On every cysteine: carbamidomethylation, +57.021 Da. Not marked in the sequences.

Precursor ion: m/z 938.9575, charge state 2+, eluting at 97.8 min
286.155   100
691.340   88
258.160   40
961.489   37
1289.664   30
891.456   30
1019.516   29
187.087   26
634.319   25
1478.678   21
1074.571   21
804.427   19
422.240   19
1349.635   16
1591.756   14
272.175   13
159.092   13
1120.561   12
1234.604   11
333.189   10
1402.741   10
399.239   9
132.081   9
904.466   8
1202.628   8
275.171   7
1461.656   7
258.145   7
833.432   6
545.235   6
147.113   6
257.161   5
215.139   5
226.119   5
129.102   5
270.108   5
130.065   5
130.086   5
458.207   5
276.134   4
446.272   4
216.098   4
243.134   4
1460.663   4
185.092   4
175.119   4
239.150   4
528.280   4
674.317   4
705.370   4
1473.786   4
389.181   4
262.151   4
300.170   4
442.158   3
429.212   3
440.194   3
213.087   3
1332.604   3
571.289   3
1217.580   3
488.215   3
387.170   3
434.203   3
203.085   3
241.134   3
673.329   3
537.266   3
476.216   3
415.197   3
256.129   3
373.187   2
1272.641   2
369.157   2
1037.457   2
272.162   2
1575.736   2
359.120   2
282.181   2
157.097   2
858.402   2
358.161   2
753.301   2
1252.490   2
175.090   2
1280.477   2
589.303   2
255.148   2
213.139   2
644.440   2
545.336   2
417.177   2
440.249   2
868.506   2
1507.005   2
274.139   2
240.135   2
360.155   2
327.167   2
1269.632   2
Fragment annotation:
* 147.113 = y1 +K
* 275.171 = y2 +Q
* 422.240 = y3 +F
* 537.266 = y4 +D
* 634.319 = y5 +P
* 691.340 = y6 +G
* 804.427 = y7 +I
* 891.456 = y8 +S
* 1019.516 = y10 +GA
* 1120.561 = y11 +T
* 1234.604 = y12 +N
* 1349.635 = y13 +D
* 1478.678 = y14 +E
* 1591.756 = y15 +I
* 286.155 = b2 +VW
* 399.239 = b3 +I
* 528.280 = b4 +E
* 858.402 = b7 +DNT
* 129.102 = y1-H2O
* 130.086 = y1-NH3
* 257.161 = y2-H2O
* 258.145 = y2-NH3
* 673.329 = y6-H2O
* 674.317 = y6-NH3
* 1217.580 = y12-NH3
* 1332.604 = y13-NH3
* 1460.663 = y14-H2O
* 1461.656 = y14-NH3
* 258.160 = a2
* 185.092 = int(PD-CO)
* 213.087 = int(PD)
* 215.139 = int(IE-CO)
* 216.098 = int(NT)
* 243.134 = int(IE)
* 270.108 = int(GPD)
* 272.162 = int(ASI)
* 272.175 = int(WI-CO)
* 276.134 = int(FQ)
* 300.170 = int(WI)
* 358.161 = int(IED)
* 359.120 = int(EDN)
* 360.155 = int(PDF)
* 417.177 = int(GPDF)
* 429.212 = int(WIE)
* 488.215 = int(PDFQ)
* 159.092 = imm(W)
Sequence: VWIEDNTGASIGPDFQK
Match confidence: 99%
Error: +0.1 ppm; Share of listed intensity explained: 66%; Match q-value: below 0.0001; From protein: Calponin (A0A8C4F1G1); Measured neutral mass: 1875.900 Da; Residues the ladder does not order: V1-W2, G8-A9

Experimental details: Sample: Dicentrarchus labrax. Conditions of this sample: material: liver; time: 85 days of feeding. Digestion protease: trypsin. The mass spectrometer was Q Exactive.